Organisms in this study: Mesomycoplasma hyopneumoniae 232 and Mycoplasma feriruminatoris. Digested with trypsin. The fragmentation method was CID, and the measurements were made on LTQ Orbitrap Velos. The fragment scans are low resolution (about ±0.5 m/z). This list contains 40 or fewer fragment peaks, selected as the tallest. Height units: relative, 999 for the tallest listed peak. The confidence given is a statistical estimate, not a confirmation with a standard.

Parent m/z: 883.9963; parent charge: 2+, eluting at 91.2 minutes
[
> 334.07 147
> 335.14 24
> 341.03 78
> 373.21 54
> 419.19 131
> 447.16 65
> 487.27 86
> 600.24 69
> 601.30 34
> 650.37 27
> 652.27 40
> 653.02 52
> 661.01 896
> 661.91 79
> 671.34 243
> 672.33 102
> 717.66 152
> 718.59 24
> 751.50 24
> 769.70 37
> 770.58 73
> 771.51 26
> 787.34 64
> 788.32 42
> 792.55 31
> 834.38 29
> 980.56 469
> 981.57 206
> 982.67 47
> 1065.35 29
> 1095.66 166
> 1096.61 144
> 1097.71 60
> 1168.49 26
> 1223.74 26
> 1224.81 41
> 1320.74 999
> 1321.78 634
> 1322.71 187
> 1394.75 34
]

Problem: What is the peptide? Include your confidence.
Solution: IGYIPQDPLVALNPTR
Conf.: 99%

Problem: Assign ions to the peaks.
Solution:
mz,ion
1320.74,y(12)
661.01,y(12)^2+
1321.78,y(12) isotope
980.56,y(9)
671.34,y(6)
981.57,y(9) isotope
1095.66,y(10)
717.66,y(13)^2+
334.07,b(3)
1096.61,b(10)
419.19,a(4)
672.33,b(6)
487.27,y(4)
600.24,y(5)
447.16,b(4)
787.34,b(7)
1097.71,b(10) isotope
373.21,y(3)
788.32,b(7) isotope
1394.75,b(13)
601.30,y(5) isotope
1223.74,y(11)

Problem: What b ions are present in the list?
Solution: b3, b4, b6, b7, b10 and b13.

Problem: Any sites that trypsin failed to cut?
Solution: Zero missed sites.

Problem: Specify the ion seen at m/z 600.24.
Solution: For m/z 600.24, the assignment is y(5): the last 5 residues (LNPTR), charge 1+.

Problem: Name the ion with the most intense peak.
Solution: What appears at m/z 1320.74 is y(12), namely the last 12 residues (PQDPLVALNPTR), charge 1+.